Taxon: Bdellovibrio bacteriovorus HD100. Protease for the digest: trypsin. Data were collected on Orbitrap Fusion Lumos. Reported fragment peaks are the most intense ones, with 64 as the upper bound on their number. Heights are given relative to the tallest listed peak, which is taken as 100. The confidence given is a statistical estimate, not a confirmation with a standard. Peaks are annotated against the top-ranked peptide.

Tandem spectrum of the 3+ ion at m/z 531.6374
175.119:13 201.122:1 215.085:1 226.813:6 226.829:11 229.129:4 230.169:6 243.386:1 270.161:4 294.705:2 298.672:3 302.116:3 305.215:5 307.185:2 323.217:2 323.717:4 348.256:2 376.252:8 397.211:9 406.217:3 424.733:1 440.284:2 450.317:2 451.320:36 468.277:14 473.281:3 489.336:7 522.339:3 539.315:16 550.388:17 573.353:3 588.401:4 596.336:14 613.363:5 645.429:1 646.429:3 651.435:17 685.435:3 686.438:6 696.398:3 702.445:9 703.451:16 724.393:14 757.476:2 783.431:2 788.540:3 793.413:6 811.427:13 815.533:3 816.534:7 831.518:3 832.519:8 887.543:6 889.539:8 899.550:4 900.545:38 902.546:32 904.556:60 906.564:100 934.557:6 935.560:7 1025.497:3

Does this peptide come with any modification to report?
Yes. To be listed: a TMTpro tag on the N-terminus and a TMTpro tag on K9.

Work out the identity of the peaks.
y1 451.320, y2 550.388, y3 651.435, b1 468.277, b2 539.315, b3 596.336, b4 724.393, b5 811.427, b5-H2O 793.413, b7-H2O 1025.497, a1 440.284, a4 696.398, a5 783.431, tag ion 305.215

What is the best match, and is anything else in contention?
[TMTpro]-YAGQSMTVK[TMTpro]
Posterior probability: 0.99
Likely interfering peptide: [TMTpro]-AIVGGIAR (2+), giving y1 175.119, y5 473.281, b2 489.336, b3 588.401, b4 645.429, y7 685.435, b5 702.445, b6 815.533